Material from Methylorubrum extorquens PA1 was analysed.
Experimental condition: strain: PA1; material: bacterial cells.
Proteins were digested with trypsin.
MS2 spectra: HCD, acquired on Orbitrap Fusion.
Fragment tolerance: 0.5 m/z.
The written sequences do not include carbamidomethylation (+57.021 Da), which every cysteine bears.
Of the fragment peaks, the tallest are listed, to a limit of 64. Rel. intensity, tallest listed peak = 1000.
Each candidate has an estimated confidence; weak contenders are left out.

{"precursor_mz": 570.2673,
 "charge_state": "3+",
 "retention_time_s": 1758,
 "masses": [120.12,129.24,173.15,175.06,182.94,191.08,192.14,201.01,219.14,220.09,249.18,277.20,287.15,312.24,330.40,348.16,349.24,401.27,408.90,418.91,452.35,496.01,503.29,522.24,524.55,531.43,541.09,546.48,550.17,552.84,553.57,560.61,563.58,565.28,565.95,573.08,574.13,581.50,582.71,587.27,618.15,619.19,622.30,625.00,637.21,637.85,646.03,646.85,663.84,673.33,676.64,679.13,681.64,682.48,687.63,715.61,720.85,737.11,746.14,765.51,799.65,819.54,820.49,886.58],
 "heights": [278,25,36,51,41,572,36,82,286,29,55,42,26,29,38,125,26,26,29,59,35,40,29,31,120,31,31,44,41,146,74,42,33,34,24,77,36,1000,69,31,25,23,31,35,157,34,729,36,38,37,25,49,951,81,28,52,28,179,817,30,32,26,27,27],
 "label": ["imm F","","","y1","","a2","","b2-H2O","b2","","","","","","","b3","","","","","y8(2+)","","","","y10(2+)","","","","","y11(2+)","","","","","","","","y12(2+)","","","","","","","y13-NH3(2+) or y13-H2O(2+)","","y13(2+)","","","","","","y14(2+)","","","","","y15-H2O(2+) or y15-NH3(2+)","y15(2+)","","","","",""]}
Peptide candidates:
- AFEAEGGGSSGADRLER: 0.99
PTMs: none
Monoisotopic mass: 1707.7812 Da
Error: -0.7 ppm
Explained intensity: 75%
Backbone bonds with an ion: 8 of 16
Residues the ladder does not order: A1-F2, G8-S9, S10-E16